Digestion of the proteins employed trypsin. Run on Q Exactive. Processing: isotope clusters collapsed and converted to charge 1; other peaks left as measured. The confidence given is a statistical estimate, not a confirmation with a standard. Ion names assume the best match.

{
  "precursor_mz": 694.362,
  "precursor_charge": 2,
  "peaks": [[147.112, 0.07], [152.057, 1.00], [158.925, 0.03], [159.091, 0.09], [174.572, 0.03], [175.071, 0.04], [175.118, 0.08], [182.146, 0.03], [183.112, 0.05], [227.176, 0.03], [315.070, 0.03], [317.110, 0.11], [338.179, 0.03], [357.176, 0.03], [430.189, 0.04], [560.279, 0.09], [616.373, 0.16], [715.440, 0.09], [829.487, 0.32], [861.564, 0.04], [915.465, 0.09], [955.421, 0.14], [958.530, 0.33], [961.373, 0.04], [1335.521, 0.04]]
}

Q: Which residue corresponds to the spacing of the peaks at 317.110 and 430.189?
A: Gap 113.079: leucine or isoleucine (L/I), residue mass 113.084.

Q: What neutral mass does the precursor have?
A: The expression (m/z − 1.00728) × 2 evaluates to 1386.709 Da.

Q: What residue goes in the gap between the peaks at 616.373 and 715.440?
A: Peak-to-peak difference 99.067; matches valine (V), residue mass 99.068.

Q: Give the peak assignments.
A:
175.071  a(2)
175.118  y(1)
317.110  b(3)
357.176  int(NLE)
430.189  b(4)
616.373  y(5)
715.440  y(6)
829.487  y(7)
958.530  y(8)

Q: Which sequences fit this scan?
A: SDNLENVQVTLR
Conf.: 99%

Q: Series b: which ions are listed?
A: b3 and b4.

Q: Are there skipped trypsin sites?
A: There are none.

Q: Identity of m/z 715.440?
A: m/z 715.440 represents y(6), namely the last 6 residues (VQVTLR), charge 1+.